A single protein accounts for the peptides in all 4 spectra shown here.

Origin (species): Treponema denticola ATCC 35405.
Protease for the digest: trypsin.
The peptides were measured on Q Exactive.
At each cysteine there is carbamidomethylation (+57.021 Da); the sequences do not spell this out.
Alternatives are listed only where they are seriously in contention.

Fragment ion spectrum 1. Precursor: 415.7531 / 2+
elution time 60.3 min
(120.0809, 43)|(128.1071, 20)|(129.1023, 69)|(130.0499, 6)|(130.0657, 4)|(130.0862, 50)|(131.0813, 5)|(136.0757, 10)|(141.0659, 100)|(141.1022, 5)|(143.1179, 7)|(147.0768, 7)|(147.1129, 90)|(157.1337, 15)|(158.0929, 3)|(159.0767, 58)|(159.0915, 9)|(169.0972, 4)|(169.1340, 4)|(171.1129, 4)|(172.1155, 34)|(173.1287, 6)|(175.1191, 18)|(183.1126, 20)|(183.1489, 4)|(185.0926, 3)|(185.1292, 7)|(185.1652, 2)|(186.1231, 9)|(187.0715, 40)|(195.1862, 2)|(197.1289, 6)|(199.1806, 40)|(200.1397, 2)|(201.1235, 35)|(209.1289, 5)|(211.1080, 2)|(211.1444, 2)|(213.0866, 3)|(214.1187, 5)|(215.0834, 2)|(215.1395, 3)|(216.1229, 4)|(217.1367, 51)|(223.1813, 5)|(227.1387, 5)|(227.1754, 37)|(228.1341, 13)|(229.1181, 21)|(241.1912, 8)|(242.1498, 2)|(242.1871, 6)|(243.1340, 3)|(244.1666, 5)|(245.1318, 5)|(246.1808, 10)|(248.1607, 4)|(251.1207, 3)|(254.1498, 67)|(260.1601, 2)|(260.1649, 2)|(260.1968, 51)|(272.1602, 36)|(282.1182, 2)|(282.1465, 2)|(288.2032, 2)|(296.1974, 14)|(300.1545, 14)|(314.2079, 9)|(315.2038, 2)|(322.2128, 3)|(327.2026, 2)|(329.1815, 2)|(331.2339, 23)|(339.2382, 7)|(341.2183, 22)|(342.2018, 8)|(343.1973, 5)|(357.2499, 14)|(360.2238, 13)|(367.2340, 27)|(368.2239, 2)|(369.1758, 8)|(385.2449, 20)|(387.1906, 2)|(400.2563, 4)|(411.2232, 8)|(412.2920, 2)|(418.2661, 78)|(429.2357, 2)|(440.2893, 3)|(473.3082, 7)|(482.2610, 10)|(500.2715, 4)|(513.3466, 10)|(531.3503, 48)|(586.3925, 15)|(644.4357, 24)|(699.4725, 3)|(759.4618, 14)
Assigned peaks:
y1 147.1129
y2 260.1968
y3 331.2339
y4 418.2661
y5 531.3503
y6 644.4357
y7 759.4618
b2 187.0715
b3 300.1545
b5 500.2715
y1-18 129.1023
y1-17 130.0862
y2-18 242.1871
y3-17 314.2079
y4-18 400.2563
y4-17(2+) 201.1235
b3-18 282.1465
b5-18 482.2610
a2 159.0767
a3 272.1602
internal-DLL 342.2018
internal-LLSA 385.2449
internal-DLLS 429.2357
Peptide: ADLLSAIK
Reliability: 99%
Other contenders: n/a

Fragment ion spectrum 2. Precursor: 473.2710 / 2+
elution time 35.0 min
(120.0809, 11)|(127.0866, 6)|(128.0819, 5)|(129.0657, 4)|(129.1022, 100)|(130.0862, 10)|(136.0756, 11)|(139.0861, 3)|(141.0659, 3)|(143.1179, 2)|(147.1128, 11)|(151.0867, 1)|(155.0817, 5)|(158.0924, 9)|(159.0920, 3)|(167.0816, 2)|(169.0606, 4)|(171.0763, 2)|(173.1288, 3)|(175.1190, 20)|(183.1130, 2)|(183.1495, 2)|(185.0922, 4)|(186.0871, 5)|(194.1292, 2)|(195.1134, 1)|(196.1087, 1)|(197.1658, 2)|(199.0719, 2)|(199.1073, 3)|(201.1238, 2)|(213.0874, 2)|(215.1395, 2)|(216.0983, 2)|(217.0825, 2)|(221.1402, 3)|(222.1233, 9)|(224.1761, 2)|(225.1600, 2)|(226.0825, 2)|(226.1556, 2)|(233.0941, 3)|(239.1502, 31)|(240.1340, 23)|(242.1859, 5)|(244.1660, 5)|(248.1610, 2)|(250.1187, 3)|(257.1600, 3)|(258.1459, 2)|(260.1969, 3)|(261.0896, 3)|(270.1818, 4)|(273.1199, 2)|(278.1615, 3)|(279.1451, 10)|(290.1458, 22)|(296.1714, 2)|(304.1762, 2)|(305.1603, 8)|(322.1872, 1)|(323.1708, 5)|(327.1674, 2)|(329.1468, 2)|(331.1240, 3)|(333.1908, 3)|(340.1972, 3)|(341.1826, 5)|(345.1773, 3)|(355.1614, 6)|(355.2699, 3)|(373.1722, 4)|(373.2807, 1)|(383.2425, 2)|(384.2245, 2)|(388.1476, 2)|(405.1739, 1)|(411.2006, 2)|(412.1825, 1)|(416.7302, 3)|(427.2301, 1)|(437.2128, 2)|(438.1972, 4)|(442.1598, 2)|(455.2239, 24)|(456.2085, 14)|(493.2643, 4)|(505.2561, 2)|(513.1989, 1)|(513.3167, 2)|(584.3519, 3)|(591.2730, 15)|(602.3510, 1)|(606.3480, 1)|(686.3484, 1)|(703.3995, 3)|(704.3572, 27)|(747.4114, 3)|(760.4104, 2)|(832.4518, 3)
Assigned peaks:
y1 175.1190
y2 290.1458
y3 405.1739
y5 591.2730
y6 704.3572
y7 832.4518
y7(2+) 416.7302
b2 242.1859
b3 355.2699
y1-17 158.0924
y2-17 273.1199
y3-17 388.1476
y6-18 686.3484
b2-18 224.1761
b2-17 225.1600
Peptide: IKLSVDDR
Reliability: 99%
Other contenders: n/a

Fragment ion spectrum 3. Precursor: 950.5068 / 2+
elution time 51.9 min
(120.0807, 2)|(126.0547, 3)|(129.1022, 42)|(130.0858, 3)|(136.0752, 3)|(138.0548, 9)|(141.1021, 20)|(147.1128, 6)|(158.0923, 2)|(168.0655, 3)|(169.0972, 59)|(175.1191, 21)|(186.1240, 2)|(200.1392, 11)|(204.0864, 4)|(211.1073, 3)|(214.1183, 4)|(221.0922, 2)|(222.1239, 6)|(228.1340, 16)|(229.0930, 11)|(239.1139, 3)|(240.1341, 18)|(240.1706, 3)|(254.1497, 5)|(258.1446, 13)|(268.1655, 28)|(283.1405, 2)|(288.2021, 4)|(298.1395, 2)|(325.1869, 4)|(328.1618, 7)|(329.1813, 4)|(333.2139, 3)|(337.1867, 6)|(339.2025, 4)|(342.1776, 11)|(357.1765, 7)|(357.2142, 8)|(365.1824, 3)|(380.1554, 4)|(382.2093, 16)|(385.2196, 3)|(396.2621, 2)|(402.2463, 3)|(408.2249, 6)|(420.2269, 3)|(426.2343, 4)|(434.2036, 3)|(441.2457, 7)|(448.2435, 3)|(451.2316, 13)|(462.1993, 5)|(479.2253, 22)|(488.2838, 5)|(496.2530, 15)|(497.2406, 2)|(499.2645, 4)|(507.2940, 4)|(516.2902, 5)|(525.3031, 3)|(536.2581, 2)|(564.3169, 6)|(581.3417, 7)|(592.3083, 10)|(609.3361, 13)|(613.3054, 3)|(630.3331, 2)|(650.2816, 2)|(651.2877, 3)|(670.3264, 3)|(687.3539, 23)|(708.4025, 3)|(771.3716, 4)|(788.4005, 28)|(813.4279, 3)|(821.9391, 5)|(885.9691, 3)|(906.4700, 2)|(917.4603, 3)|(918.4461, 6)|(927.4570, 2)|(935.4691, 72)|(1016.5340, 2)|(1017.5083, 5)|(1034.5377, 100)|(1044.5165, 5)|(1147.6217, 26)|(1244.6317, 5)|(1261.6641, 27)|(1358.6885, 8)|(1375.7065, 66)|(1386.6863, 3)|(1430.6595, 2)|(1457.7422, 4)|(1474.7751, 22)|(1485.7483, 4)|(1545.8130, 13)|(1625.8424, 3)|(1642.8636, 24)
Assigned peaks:
y1 175.1191
y2 288.2021
y3 402.2463
y4 516.2902
y5 630.3331
y6 687.3539
y7 788.4005
y8 935.4691
y9 1034.5377
y10 1147.6217
y11 1261.6641
y12 1375.7065
y13 1474.7751
y14 1545.8130
y15 1642.8636
y15(2+) 821.9391
b2 258.1446
b4 426.2343
b5 525.3031
y1-17 158.0923
y3-17 385.2196
y4-17 499.2645
y5-17 613.3054
y6-17 670.3264
y7-17 771.3716
y8-18 917.4603
y8-17 918.4461
y9-18 1016.5340
y9-17 1017.5083
y11-17 1244.6317
y12-17 1358.6885
y13-17 1457.7422
y15-17 1625.8424
y15-17(2+) 813.4279
b2-18 240.1341
b3-18 337.1867
b4-18 408.2249
b5-18 507.2940
internal-PA-28 141.1021
internal-PA 169.0972
internal-VN-28 186.1240
internal-NI-28 200.1392
internal-VN 214.1183
internal-NI 228.1340
internal-NN 229.0930
internal-PAV 268.1655
internal-VNN 328.1618
internal-NNI 342.1776
internal-PAVN 382.2093
internal-KPAV 396.2621
internal-VNNI 441.2457
internal-PAVNN 496.2530
internal-PAVNNI 609.3361
Imm-F 120.0807
Peptide: EKPAVNNIVFTGNNNIR
Reliability: 99%
Other contenders: n/a

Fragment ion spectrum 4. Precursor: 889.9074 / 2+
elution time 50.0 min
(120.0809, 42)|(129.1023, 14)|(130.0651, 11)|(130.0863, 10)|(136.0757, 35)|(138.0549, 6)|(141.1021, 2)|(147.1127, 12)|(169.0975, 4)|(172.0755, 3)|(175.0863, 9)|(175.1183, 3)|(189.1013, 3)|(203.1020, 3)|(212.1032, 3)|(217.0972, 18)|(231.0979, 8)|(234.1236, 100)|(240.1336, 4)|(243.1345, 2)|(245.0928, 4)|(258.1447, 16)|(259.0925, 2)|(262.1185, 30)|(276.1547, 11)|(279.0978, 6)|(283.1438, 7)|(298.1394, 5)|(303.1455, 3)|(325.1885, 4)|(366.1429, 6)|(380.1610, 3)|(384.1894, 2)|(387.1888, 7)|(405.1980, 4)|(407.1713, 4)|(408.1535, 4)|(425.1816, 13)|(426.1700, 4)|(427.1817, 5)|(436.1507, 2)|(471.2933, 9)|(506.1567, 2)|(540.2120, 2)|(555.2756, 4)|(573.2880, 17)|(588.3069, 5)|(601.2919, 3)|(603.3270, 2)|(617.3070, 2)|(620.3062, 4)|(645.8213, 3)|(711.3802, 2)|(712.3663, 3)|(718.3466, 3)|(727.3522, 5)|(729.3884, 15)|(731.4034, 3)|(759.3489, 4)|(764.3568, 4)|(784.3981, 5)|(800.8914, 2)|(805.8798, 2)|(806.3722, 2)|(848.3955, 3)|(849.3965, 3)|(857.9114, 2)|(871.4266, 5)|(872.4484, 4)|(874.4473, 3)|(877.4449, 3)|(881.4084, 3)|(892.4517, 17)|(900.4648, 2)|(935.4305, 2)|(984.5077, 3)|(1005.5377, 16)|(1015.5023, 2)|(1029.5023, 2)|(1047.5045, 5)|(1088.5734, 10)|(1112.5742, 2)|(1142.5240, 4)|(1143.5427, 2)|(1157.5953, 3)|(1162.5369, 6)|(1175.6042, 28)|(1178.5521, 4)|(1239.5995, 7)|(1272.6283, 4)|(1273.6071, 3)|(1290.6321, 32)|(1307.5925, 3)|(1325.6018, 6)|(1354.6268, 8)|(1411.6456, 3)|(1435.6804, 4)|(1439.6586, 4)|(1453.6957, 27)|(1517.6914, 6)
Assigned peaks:
y1 147.1127
y2 276.1547
y3 405.1980
y5 573.2880
y6 729.3884
y7 892.4517
y8 1005.5377
y10 1239.5995
y10(2+) 620.3062
y11 1354.6268
y12 1517.6914
y12(2+) 759.3489
b2 262.1185
b3 425.1816
b4 540.2120
y1-18 129.1023
y1-17 130.0863
y2-18 258.1447
y3-18 387.1888
y5-18 555.2756
y6-18 711.3802
y6-17 712.3663
y7-18 874.4473
y9-64 1088.5734
y10-64 1175.6042
y10-64(2+) 588.3069
y11-64 1290.6321
y12-64 1453.6957
y12-64(2+) 727.3522
b2-17 245.0928
b3-18 407.1713
b3-17 408.1535
b9-64 1142.5240
b12-64 1439.6586
a2 234.1236
precursor-64(2+) 857.9114
internal-PA-28 141.1021
internal-PA 169.0975
internal-EE-28 231.0979
internal-EE 259.0925
internal-YD 279.0978
internal-PAE 298.1394
internal-PAEE 427.1817
Imm-F 120.0809
Imm-Y 136.0757
Peptide: NFYDSM[Oxidation]LYRPAEEK
Reliability: 99%
Other contenders: n/a

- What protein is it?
  Outer membrane protein assembly factor BamA (TDE_2601, Q73JH4).

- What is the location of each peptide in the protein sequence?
  EKPAVNNIVFTGNNNIR (103-119), ADLLSAIK (121-128), NFYDSMLYRPAEEK (583-596), IKLSVDDR (612-619).

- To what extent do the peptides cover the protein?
  Covered: 47 of 818 residues = 6%.